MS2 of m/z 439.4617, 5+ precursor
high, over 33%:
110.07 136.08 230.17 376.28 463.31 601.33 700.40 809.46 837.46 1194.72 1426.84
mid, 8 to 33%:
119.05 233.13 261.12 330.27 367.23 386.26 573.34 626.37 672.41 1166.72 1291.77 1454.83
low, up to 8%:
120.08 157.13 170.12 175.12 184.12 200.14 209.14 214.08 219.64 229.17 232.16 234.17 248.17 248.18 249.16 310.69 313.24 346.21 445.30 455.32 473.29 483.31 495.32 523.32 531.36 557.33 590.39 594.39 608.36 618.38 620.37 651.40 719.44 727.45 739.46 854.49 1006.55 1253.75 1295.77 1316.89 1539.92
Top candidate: (tmt)-HAYVHK(tmt)PYLYSK(tmt) - 99%
Mods: a TMT 6/10/11-plex tag on the N-terminus, a TMT 6/10/11-plex tag on K6 and a TMT 6/10/11-plex tag on K12; Theoretical neutral mass: 2192.2715 Da; Explained intensity: 87%; Cleavages seen: 11 of 11; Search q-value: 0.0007; Source protein: Biorientation of chromosomes in cell division protein 1-like 1 (BOD1L1, Q8NFC6); Location: 468-479; Order taken from the database: none
Labelled peaks:
ion	m/z
Imm-H	110.07
Imm-Y	136.08
b1^2+	184.12
b2^2+	219.64
intact tag	230.17
y2^2+	232.16
PY-CO internal	233.13
PY internal	261.12
b1	367.23
y1	376.28
y2-H2O	445.30
K(tmt)P internal	455.32
y2	463.31
HK(tmt) internal	495.32
a3	573.34
VHK(tmt) internal	594.39
b3	601.33
y3-H2O	608.36
K(tmt)PY internal	618.38
y3	626.37
a4	672.41
b4	700.40
y4	739.46
a5	809.46
b5	837.46
a6	1166.72
b6	1194.72
b7	1291.77
a8	1426.84
b8	1454.83

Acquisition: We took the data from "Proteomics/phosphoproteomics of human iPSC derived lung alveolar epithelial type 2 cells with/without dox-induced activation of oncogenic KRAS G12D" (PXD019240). Taxonomy: Homo sapiens. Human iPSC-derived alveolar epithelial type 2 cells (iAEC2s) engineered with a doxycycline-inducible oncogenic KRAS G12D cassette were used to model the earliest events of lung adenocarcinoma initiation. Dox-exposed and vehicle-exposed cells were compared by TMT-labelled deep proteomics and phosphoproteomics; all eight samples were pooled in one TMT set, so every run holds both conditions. Experimental condition: strain: iPSC line with NKX2-1 GFP and SFTPC tdTomato reporters; material: iPSC-derived alveolar epithelial type 2 cells; genotype: doxycycline-inducible KRAS G12D in AAVS1; extract: whole proteome; tmt mix: doxycycline vs vehicle. The protease here was trypsin. Mass spectrometer: Q Exactive HF-X. Fragment m/z values are singly charged equivalents where a charge could be assigned, and as recorded otherwise.